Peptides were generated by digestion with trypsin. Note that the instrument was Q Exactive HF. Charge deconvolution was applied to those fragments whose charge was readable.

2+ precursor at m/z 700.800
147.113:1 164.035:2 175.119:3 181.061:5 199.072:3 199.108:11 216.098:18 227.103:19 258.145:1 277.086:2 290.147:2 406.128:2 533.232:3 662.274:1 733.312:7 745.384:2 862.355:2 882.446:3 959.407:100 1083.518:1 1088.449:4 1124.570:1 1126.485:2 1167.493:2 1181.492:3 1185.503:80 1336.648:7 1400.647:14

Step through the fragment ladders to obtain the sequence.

In neutral form, the 2+ precursor at m/z 700.800 has a mass of 1399.585 Da.

y ladder (C-terminus first), start = water + proton (19.018):
y1 175.119: +156.101 = R
y2 290.147: +115.028 = D
y4 533.232: +243.085 = possibly D + Q, or E + N, or G + W (order not shown)
y5 662.274: +129.042 = E
y6 733.312: +71.038 = A
y7 862.355: +129.043 = E
y8 959.407: +97.052 = P
y9 1088.449: +129.042 = E
y10 1185.503: +97.054 = P
Whole peptide (MH+) minus the last y ion: 215.09 = possibly N + T, or Q + S (order not shown)

Putting the steps together: [gap 215.09]PEPEAE[gap 243.085]DR. This is not a full sequence.

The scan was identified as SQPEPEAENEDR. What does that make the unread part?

215.09 = SQ (calculated 215.091)
243.085 = NE (calculated 243.086)
Peptide mass: 1399.585 Da (calculated).

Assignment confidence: 99%
Explained peaks: y1 (175.12); b2-NH3 (199.07); int. PE-CO (199.11); b2 (216.10); int. PE (227.10); y2 (290.15); y4 (533.23); y5 (662.27); y6 (733.31); y7 (862.36); y8 (959.41); y9 (1088.45); y10-H2O (1167.49); y10 (1185.50)